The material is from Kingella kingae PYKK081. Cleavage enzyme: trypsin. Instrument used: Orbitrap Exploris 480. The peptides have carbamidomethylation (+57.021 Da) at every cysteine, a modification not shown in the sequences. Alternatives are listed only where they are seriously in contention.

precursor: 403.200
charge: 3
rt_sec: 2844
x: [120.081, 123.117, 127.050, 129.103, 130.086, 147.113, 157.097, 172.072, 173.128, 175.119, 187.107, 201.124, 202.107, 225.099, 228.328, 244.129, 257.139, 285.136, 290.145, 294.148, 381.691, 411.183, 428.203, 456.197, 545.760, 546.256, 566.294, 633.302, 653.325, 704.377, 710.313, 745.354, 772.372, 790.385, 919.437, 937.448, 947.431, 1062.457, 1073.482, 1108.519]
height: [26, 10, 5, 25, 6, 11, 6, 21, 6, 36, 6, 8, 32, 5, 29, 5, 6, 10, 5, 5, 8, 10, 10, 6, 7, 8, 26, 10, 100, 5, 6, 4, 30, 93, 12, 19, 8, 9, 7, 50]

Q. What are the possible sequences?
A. VGNFHSYLDR 0.99

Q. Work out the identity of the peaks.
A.
y1: 175.119
y2: 290.145
y4: 566.294
y5: 653.325
y6: 790.385
y7: 937.448
y9: 1108.519
b2: 157.097
y6-H2O: 772.372
y7-H2O: 919.437
y9-H2O 2+: 545.760
a2: 129.103
internal-GN: 172.072
internal-HS: 225.099
internal-FH-CO: 257.139
internal-FH: 285.136
internal-GNFH: 456.197
imm. F: 120.081

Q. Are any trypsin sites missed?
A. No site was missed.